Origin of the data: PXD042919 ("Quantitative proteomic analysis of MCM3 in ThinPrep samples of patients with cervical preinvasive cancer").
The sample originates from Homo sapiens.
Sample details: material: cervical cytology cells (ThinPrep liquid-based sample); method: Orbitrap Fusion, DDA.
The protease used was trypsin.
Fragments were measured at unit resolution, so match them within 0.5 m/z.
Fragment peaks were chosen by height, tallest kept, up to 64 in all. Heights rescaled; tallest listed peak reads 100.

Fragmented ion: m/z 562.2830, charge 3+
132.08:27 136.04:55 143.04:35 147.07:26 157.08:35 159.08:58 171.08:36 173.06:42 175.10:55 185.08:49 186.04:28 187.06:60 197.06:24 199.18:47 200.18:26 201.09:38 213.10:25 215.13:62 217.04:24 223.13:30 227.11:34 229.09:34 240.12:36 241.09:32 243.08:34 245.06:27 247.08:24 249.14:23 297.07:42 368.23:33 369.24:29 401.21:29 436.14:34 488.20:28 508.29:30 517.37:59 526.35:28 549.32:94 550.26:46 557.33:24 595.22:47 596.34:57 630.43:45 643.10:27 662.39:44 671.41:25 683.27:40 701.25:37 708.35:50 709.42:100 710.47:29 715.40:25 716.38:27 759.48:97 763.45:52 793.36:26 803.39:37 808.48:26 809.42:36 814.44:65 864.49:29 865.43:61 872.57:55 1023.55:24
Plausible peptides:
- GTDEMKFITILC(+57.02)TR (confidence 90%)
Chemical formula: C72H121N19O23S2; Mass error: -3.1 ppm; Explained intensity: 20%; Bond coverage: 8 of 13; Neutral mass: 1683.827 Da
Peak labels:
- 159.08: b2
- 175.10: y1
- 436.14: y3
- 549.32: y4
- 550.26: y4+i
- 662.39: y5
- 763.45: y6
- 809.42: b7
- 814.44: y13^2
- 1023.55: y8 or b9